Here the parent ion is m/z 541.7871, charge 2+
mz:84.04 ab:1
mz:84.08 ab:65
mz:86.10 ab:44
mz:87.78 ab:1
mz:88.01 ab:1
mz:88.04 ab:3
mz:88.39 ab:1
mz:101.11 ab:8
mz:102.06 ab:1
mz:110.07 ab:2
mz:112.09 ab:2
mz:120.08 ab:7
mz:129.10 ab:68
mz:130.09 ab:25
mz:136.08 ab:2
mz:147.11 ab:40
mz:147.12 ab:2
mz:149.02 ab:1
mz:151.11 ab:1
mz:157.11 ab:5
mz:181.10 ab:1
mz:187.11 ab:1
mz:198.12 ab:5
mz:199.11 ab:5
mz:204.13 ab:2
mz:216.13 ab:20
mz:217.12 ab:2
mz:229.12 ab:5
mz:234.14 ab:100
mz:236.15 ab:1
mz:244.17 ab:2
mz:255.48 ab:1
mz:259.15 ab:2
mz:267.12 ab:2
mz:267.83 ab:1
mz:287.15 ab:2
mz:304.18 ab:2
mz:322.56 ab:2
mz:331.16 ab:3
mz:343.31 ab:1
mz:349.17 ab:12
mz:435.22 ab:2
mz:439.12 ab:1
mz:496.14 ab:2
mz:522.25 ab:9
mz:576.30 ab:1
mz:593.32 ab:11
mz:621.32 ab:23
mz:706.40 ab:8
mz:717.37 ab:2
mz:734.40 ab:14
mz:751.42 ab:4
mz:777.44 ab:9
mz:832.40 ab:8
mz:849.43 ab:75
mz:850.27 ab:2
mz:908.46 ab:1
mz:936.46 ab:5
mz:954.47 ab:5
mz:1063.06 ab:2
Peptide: RFMSVLDSK (confidence 99%)
Modifications: none
Calculated monoisotopic mass: 1081.5590 Da
Matched intensity: 89%
Source protein: Large ribosomal subunit protein uL2 (rplB, P56030)
Position in protein: 14-22
Organism: Helicobacter pylori
Measured neutral mass: 1081.560 Da
Fragment ions: 234.14 -> y2+, 849.43 -> b7+, 129.10 -> y1-H2O+, 84.08 -> immonium K-NH3, 86.10 -> immonium L/I, 147.11 -> y1+, 130.09 -> y1-NH3+, 621.32 -> b5+, 216.13 -> y2-H2O+, 734.40 -> b6+, 349.17 -> y3+, 593.32 -> a5+, 522.25 -> b4+, 706.40 -> a6+, 832.40 -> b7-NH3+, 101.11 -> immonium K, 120.08 -> immonium F, 229.12 -> LD internal, 936.46 -> b8+, 331.16 -> y3-H2O+, 88.04 -> immonium D, 287.15 -> b2-NH3+, 435.22 -> b3+, 112.09 -> immonium R-NH3, 217.12 -> y2-NH3+, 717.37 -> b6-NH3+, 304.18 -> b2+, 908.46 -> y8-H2O+, 187.11 -> SV internal

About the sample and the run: Sample conditions: organism: Helicobacter pylori. The peptides come from proteins digested with trypsin.